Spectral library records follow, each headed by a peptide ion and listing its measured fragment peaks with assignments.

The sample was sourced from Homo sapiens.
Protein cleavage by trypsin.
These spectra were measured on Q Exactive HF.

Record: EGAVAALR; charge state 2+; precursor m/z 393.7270
- 102.056: 5 a1
- 110.072: 23
- 112.087: 5 Imm-R-NH3
- 115.087: 6
- 120.081: 15
- 126.145: 3
- 129.102: 29
- 130.087: 7
- 138.055: 4
- 139.973: 4
- 143.118: 20 int(AV-CO)
- 144.066: 4
- 147.113: 16
- 157.133: 5
- 158.093: 5 y1-NH3
- 159.092: 4
- 169.062: 6 b2-H2O
- 171.114: 5 int(AV)
- 175.119: 60 y1
- 185.165: 27
- 187.071: 8 b2
- 200.103: 7
- 213.158: 4
- 215.555: 4
- 246.125: 6
- 269.043: 4
- 271.176: 7 y2-NH3
- 272.174: 4
- 286.668: 3
- 288.204: 6 y2
- 311.172: 18
- 333.185: 6
- 339.166: 5 b4-H2O
- 359.238: 30 y3
- 430.277: 100 y4
- 446.274: 5
- 466.020: 5
- 513.353: 5
- 529.348: 8 y5
- 574.333: 17
- 586.389: 4
- 665.724: 4
Posterior probability: 0.99